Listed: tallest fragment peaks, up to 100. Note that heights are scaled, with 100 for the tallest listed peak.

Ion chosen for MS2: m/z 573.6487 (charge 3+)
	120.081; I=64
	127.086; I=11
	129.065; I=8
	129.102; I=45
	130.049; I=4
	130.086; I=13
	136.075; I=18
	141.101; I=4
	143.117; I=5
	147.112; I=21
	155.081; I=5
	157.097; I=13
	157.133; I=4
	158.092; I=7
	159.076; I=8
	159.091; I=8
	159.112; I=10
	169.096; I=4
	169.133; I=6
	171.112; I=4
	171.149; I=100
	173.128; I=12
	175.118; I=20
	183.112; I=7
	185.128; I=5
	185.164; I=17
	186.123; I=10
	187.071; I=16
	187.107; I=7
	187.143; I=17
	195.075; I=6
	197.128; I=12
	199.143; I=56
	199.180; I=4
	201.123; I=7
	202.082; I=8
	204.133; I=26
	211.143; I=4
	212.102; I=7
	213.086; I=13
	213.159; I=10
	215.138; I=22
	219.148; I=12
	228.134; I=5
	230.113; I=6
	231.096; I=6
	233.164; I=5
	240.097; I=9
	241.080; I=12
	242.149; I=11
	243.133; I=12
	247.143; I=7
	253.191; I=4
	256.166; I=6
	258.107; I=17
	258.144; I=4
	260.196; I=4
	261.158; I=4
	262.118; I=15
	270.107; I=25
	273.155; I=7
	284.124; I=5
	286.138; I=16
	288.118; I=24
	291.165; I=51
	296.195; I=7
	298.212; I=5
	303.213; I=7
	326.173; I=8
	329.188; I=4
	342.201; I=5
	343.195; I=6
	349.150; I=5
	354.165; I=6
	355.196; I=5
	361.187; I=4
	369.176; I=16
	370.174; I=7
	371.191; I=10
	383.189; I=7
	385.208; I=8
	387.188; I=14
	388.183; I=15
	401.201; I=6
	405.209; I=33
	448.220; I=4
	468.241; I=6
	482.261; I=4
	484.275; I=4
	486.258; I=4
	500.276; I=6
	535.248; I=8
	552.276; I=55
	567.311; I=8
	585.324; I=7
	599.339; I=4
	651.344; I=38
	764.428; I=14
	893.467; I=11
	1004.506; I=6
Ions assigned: 147.112 [y(1) +K]; 204.133 [y(2) +G]; 291.165 [y(3) +S]; 405.209 [y(4) +N]; 552.276 [y(5) +F]; 651.344 [y(6) +V]; 326.173 [y(6)²⁺]; 764.428 [y(7) +I]; 893.467 [y(8) +E]; 199.143 [b(2) +VV]; 298.212 [b(3) +V]; 484.275 [b(5) +GE]; 585.324 [b(6) +T]; 129.102 [y(1)-H2O]; 130.086 [y(1)-NH3]; 186.123 [y(2)-H2O]; 187.107 [y(2)-NH3]; 273.155 [y(3)-H2O]; 388.183 [y(4)-NH3]; 535.248 [y(5)-NH3]; 1004.506 [y(9)-NH3]; 567.311 [b(6)-H2O]; 171.149 [a(2)]; 157.097 [internal VG]; 159.076 [internal GE-CO]; 185.164 [internal IV-CO]; 187.071 [internal GE]; 187.143 [internal TL-CO]; 197.128 [internal TL-H2O]; 202.082 [internal NS]; 213.086 [internal ET-H2O]; 213.159 [internal IV]; 215.138 [internal TL]; 219.148 [internal VF-CO]; 230.113 [internal QE-CO]; 231.096 [internal ET]; 240.097 [internal QE-H2O]; 242.149 [internal LQ]; 243.133 [internal EI]; 247.143 [internal VF]; 256.166 [internal VVG]; 258.107 [internal QE]; 262.118 [internal FN]; 270.107 [internal GET-H2O]; 286.138 [internal VGE]; 288.118 [internal GET]; 342.201 [internal EIV]; 343.195 [internal TLQ]; 349.150 [internal FNS]; 361.187 [internal VFN]; 371.191 [internal LQE]; 385.208 [internal VVGE]; 387.188 [internal VGET]; 401.201 [internal GETL]; 448.220 [internal VFNS]; 120.081 [immonium F]
Hits:
- VVVGETLQEIVFNSGK (99%)
PTMs: none
Molecular formula: C77H127N19O25
Monoisotopic mass: 1717.9251 Da
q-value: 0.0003
Order not shown by the fragments: G4-E5, L7-Q8

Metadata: Proteolysis was carried out with trypsin. Fragment ions were generated by HCD.